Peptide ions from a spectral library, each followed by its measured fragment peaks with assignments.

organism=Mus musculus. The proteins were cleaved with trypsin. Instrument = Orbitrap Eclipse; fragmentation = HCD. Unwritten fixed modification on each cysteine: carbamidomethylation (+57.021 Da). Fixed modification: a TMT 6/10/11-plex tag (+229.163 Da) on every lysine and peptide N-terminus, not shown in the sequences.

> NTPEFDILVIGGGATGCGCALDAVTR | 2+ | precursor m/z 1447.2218
<pre>
116.0706|3.5;
133.0430|3.3 [Imm-C(cam)];
143.1178|3.4 [internal-IG-CO];
144.0767|3.8;
158.0924|7.5 [y(1)-NH3];
171.1127|4.6 [internal-IG];
173.1495|6.6;
175.1188|30.2 [y(1)];
175.1562|2.9;
176.1595|5.4;
181.5721|4.4;
186.1528|5.9;
188.1595|7.6;
198.0872|3.2;
199.1077|8.8 [internal-TP];
201.1233|4.1 [internal-VT];
215.1138|2.5;
218.0593|3.9 [internal-GC];
227.1025|15.8 [internal-PE];
227.1752|2.5 [internal-IL];
229.1182|4.0 [internal-DI];
230.1701|68.2 [whole tag];
241.1293|3.1;
243.1087|2.8 [internal-GGGA];
247.1967|4.6;
259.1400|19.5 [y(2)-NH3];
263.1026|2.5 [internal-FD];
276.1666|8.0 [y(2)];
289.0966|3.6 [internal-GCA];
299.1917|3.4;
300.1554|6.1 [internal-ALD];
316.2183|25.0 [a(1)];
328.1503|3.0 [internal-TPE];
342.2023|3.5 [internal-DIL];
344.1565|2.6;
344.2132|84.3 [b(1)];
358.1180|2.6;
373.2397|6.0;
374.1712|6.4 [internal-PEF];
375.2350|5.2 [y(3)];
376.1869|3.1 [internal-FDI];
378.0901|3.7 [internal-CGC];
400.2391|2.5;
401.2348|18.1;
401.2710|3.4;
402.2431|3.9;
417.2660|49.2 [a(2)];
427.2503|6.5 [b(2)-H2O];
428.2596|2.6 [y(4)-H2O];
429.2458|3.5 [y(4)-NH3];
445.2609|54.2 [b(2)];
446.2717|100.0 [y(4)];
449.1276|2.3 [internal-CGCA];
460.1860|2.4 [internal-CALD];
471.1876|2.7;
489.1982|28.2 [internal-PEFD];
498.2880|4.1;
544.2728|3.9 [y(5)-NH3];
561.2993|6.6 [y(5)];
574.2874|5.6;
590.2460|4.6;
602.2823|7.0 [internal-PEFDI];
643.3615|12.2 [a(4)];
654.3303|3.1 [b(4)-NH3];
671.3564|20.1 [b(4)];
674.3835|2.8 [y(6)];
687.3717|2.7;
715.3666|4.8 [internal-PEFDIL];
745.4203|4.3 [y(7)];
790.4297|6.5 [a(5)];
818.4254|6.7 [b(5)];
861.4677|3.2;
862.4714|3.3;
872.4010|2.7;
889.4255|6.5;
915.4401|5.3 [b(6)-H2O];
916.4302|9.3 [b(6)-NH3];
933.4515|69.2 [b(6)];
962.4724|3.8 [y(9)];
1018.5408|4.0 [a(7)];
1046.5361|17.1 [b(7)];
1047.5385|17.2 [b(7)+i];
1131.6244|2.5 [a(8)];
1132.6260|2.7 [a(8)+i];
1142.6040|2.3;
1159.6196|13.8 [b(8)];
1160.6224|14.8 [b(8)+i];
1180.5273|4.4;
1258.6880|4.9 [b(9)];
1259.6914|5.4 [b(9)+i];
1466.6541|3.2;
1522.6710|5.2 [y(16)];
1523.6747|11.4;
1635.7557|2.6 [y(17)];
1636.7579|6.7;
1735.8263|3.3;
1848.9081|2.3;
1849.9092|3.0;
1961.9930|2.6;
1962.9948|4.8
</pre>
Confidence in the match: 99%

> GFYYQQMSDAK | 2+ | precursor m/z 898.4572
<pre>
110.0713|6.2;
115.0865|1.2;
120.0807|4.6 [Imm-F];
136.0756|9.1 [Imm-Y];
173.1494|6.2;
175.1188|2.2;
175.1560|2.8;
176.1594|5.3;
181.0969|2.1;
181.5760|3.6;
186.1527|7.1;
188.1594|10.2;
218.1496|1.4;
226.1182|3.0;
228.1544|1.2;
229.1665|2.8;
230.1699|100.0 [whole tag];
230.1771|1.8;
240.0976|2.8;
247.1965|2.3;
248.1804|6.5;
257.1242|1.7 [internal-QQ];
259.1965|6.3 [a(1)];
273.2120|5.6;
283.1431|2.4;
287.1914|23.2 [b(1)];
292.1290|2.1 [internal-YQ];
293.1938|1.2;
299.1382|1.3;
301.2072|1.6;
301.2433|1.7;
303.2227|2.4;
311.1711|3.7;
313.2433|1.9;
315.2591|5.4;
330.2336|1.3;
331.2176|4.4;
331.2540|1.9;
339.1659|5.3;
343.2539|7.1;
345.1967|4.1;
358.2287|2.3;
376.2754|36.2 [y(1)];
386.2599|1.8;
388.2396|1.2;
400.2754|1.2;
406.2648|22.8 [a(2)];
420.1874|1.4 [internal-YQQ];
429.2654|3.3;
430.2858|1.5 [y(2)-NH3];
432.2652|1.4;
433.2972|1.2;
434.2597|26.1 [b(2)];
447.3123|34.0 [y(2)];
456.3378|1.9;
457.2963|1.2;
473.3269|1.5;
477.3229|1.4;
480.3125|1.6;
489.3593|2.0;
517.2815|1.2;
519.3486|1.2;
533.3124|2.8;
534.3447|2.3;
560.3962|4.3;
561.3078|8.6;
562.3394|2.7 [y(3)];
569.3278|17.1 [a(3)];
572.3596|2.6;
597.3226|20.3 [b(3)];
613.3138|1.4;
646.3599|2.2;
646.3965|1.6;
647.4282|1.8;
649.3708|5.2 [y(4)];
656.3556|1.6;
671.3934|1.4;
673.4809|1.2;
674.3917|3.5;
684.3502|1.5;
717.3978|3.3;
732.3907|10.7 [a(4)];
760.3856|10.9 [b(4)];
777.4119|5.1;
780.4111|4.7 [y(5)];
809.4599|1.3;
837.4541|2.9;
860.4487|5.5 [a(5)];
872.5377|2.4;
888.4435|10.7 [b(5)];
891.4407|2.0 [y(6)-NH3];
905.4697|4.3;
908.4705|2.3 [y(6)];
924.4874|1.5;
988.5076|3.8 [a(6)];
1016.5019|5.8 [b(6)];
1036.5260|1.5 [y(7)];
1147.5405|1.6 [b(7)];
1199.5903|1.9 [y(8)];
1349.5984|2.8 [b(9)]
</pre>
Confidence in the match: 99%

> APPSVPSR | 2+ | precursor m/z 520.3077
<pre>
110.0714|12.9;
112.0870|1.9 [Imm-R-NH3];
116.0706|1.5;
120.0809|1.5;
136.0757|2.7;
141.1019|1.4;
155.0815|2.3;
157.0971|2.1;
158.0924|2.9 [y(1)-NH3];
159.0886|1.4;
159.1250|2.4;
160.0920|2.0;
167.0815|1.8;
173.1495|4.8;
175.1189|11.0 [y(1)];
175.1562|2.6;
176.1596|4.5;
181.5731|3.0;
184.1181|1.4;
185.0919|4.3;
186.1528|6.2;
188.1595|7.8;
195.1127|1.8;
202.1186|2.3;
204.1340|1.5;
221.1599|1.5;
222.1569|3.7;
229.1668|1.5;
229.1861|1.8;
230.1701|100.0 [whole tag];
245.1243|3.8 [y(2)-NH3];
247.1967|3.4;
248.1807|12.2;
260.2046|2.4;
264.1342|2.6 [internal-PPS-H2O];
266.1498|2.1;
273.2124|27.4 [a(1)];
275.1916|3.4;
279.1786|5.1;
282.1449|7.8 [internal-PPS];
289.2074|1.5;
299.1714|3.2;
301.2073|20.8 [b(1)];
301.2437|1.4;
313.2436|1.3;
315.2593|2.0;
317.2024|2.2;
321.6819|2.0 [y(6)²⁺];
324.1665|1.4;
331.2180|4.1;
331.2543|27.0;
335.2085|1.4;
342.1772|11.4 [y(3)-NH3];
343.2542|1.9;
345.1972|10.0;
353.2184|9.5;
358.2289|1.2;
359.2036|5.1 [y(3)];
359.2144|2.7;
363.2028|4.7;
366.2105|3.2;
367.2293|2.2;
370.2084|1.8 [y(7)²⁺];
376.2758|21.1;
381.2132|10.0 [internal-PPSV];
386.2962|2.1;
398.2600|3.2 [b(2)];
402.2551|2.1;
430.2496|1.9;
430.2861|3.7;
433.2971|4.7;
447.3128|4.0;
458.2791|3.6;
463.2639|1.8;
474.2398|2.8;
490.3190|1.6;
502.3188|1.6;
541.3181|1.9;
545.3043|3.7 [y(5)];
554.3500|2.0 [a(4)];
564.3344|2.8 [b(4)-H2O];
582.3448|7.7 [b(4)];
583.3082|2.0;
612.3556|2.5;
642.3570|9.4 [y(6)];
645.3768|9.4;
653.4183|4.1 [a(5)];
657.3768|3.3;
679.3769|2.4;
681.4132|4.5 [b(5)];
721.3990|1.7 [y(7)-H2O];
722.3833|4.8 [y(7)-NH3];
739.4097|17.9 [y(7)];
778.4331|1.5;
810.4474|3.6;
864.4650|1.4;
867.4709|1.5;
881.4835|4.7;
882.4830|8.2;
884.4941|7.1
</pre>
Confidence in the match: 99%

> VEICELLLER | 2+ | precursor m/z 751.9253
<pre>
110.0713|46.0;
116.0705|7.2;
120.0807|11.8;
133.0430|7.2 [Imm-C(cam)];
136.0757|10.2;
158.0923|15.2 [y(1)-NH3];
173.1494|8.2;
175.1187|87.3 [y(1)];
176.1595|5.6;
181.5746|21.3;
186.1527|4.3;
188.1594|6.7;
197.1282|5.3;
199.0710|4.0;
199.1803|4.7;
209.1031|4.1;
212.1027|6.5;
215.1389|8.2;
223.1552|6.9;
224.1028|6.0;
226.1185|4.4;
227.1024|6.8;
227.1751|4.6;
228.1544|4.4;
230.1700|100.0 [whole tag];
242.1498|4.2;
243.1337|11.0;
248.1805|15.0;
251.1499|6.3;
269.1243|8.2;
287.1350|6.4 [y(2)-NH3];
290.0803|12.5;
298.1394|6.8;
301.2071|5.7;
301.2435|23.2 [a(1)];
304.1615|8.8 [y(2)];
309.1193|4.1;
329.2384|22.7 [b(1)];
343.2538|4.0;
347.1671|5.7;
366.2024|5.4;
376.2756|22.7;
385.1534|5.5 [internal-EIC-H2O];
400.2182|8.4 [y(3)-NH3];
400.2755|7.7;
403.1644|21.1 [internal-EIC];
417.2455|5.0 [y(3)];
425.2615|4.6;
430.2858|10.9 [a(2)];
458.2809|38.8 [b(2)];
459.2459|4.3;
488.2545|9.1;
505.3181|5.0;
514.1958|4.9;
516.2480|8.7 [internal-ICEL];
530.3291|4.8 [y(4)];
532.2069|7.6 [internal-EICE];
543.3693|5.9 [a(3)];
547.3438|10.8;
571.3649|26.0 [b(3)];
574.2936|3.9;
588.2639|9.6;
601.3387|9.3;
640.3866|10.4;
643.2571|4.8;
643.4127|15.7 [y(5)];
645.2912|7.4;
685.3268|5.1;
702.3517|12.2;
703.4026|5.2 [a(4)];
710.4062|11.1;
729.3978|6.7;
730.4003|7.5;
731.3961|21.4 [b(4)];
742.3379|4.2;
758.3773|4.2;
769.4293|4.2;
772.4550|5.5 [y(6)];
781.4442|11.5;
815.4365|10.2;
832.4425|15.2 [a(5)];
839.4351|4.4;
852.4800|4.5;
860.4373|70.9 [b(5)];
932.4853|14.6 [y(7)];
944.4877|4.2;
945.5268|6.8 [a(6)];
952.4949|8.4;
973.5208|46.3 [b(6)];
981.5231|4.3;
1045.5688|25.6 [y(8)];
1086.6050|24.2 [b(7)];
1174.6113|33.6 [y(9)];
1273.6801|14.1;
1327.6929|6.2;
1330.6992|8.1;
1344.7158|29.6;
1345.7153|37.3;
1347.7260|34.2;
1348.7233|38.4
</pre>
Confidence in the match: 99%

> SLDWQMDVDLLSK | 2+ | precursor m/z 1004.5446
<pre>
110.0712|15.2;
120.0807|9.7;
136.0756|11.8;
155.0812|2.2;
157.1335|2.3;
158.0923|4.6;
159.0916|4.3 [Imm-W];
169.1334|3.0;
173.1495|6.2;
175.1187|8.8;
175.1563|3.0;
176.1593|6.9;
181.5706|16.5;
181.5776|17.4;
183.1490|2.4;
186.1526|5.8;
188.1594|6.1;
197.1281|5.1;
199.0712|2.8;
199.1075|2.3;
201.1231|4.8;
211.1436|2.7;
212.1032|2.8;
213.0865|3.2;
215.1389|4.4;
217.0815|2.5;
227.1021|3.8;
228.1340|3.0;
229.1183|3.9;
230.1700|100.0 [whole tag];
244.0928|2.3;
247.1965|3.9;
248.1802|8.6;
254.1495|3.1;
270.1085|2.7;
273.2123|3.5;
287.1918|4.2;
288.1194|2.4;
289.2076|5.0 [a(1)];
301.2071|2.4;
315.2593|4.5;
316.1493|2.3;
317.2022|19.2 [b(1)];
329.2382|3.1;
329.7535|2.4;
330.1287|2.3 [internal-DVD];
331.2177|3.5;
331.2540|2.3;
339.1666|2.3;
343.2545|6.1;
376.2757|34.4 [y(1)];
402.2908|5.4 [a(2)];
412.2765|3.0 [b(2)-H2O];
430.2863|6.9 [b(2)];
447.3113|3.1;
456.7488|2.6;
463.3076|15.3 [y(2)];
466.2975|2.3;
473.2553|2.3;
473.3285|7.1;
474.2590|2.5;
488.7248|2.6;
489.3601|3.1;
507.3423|2.6;
515.3018|2.6;
545.3132|52.4 [b(3)];
546.3811|3.8;
576.3923|6.3 [y(3)];
600.3745|2.2;
632.3468|3.9;
665.3999|2.5;
689.4768|7.5 [y(4)];
703.3972|3.5 [a(4)];
731.3927|11.3 [b(4)];
748.4178|3.0;
778.3568|2.3;
804.5014|4.3 [y(5)];
831.4574|2.4 [a(5)];
832.4592|3.6;
859.4510|7.7 [b(5)];
862.4838|4.3;
892.3994|3.2;
893.4025|4.2;
903.5707|4.1 [y(6)];
910.4797|2.6;
930.4634|2.5;
963.9247|2.3;
994.4543|3.1;
1022.6740|2.2;
1105.5179|6.3 [b(7)];
1106.5222|14.0;
1222.5958|2.2;
1319.6140|4.7 [b(9)];
1320.6199|11.6;
1394.6431|3.0;
1433.6985|3.8;
1463.7594|2.5;
1464.7821|3.1;
1850.9520|2.5;
1854.9653|2.4
</pre>
Confidence in the match: 99%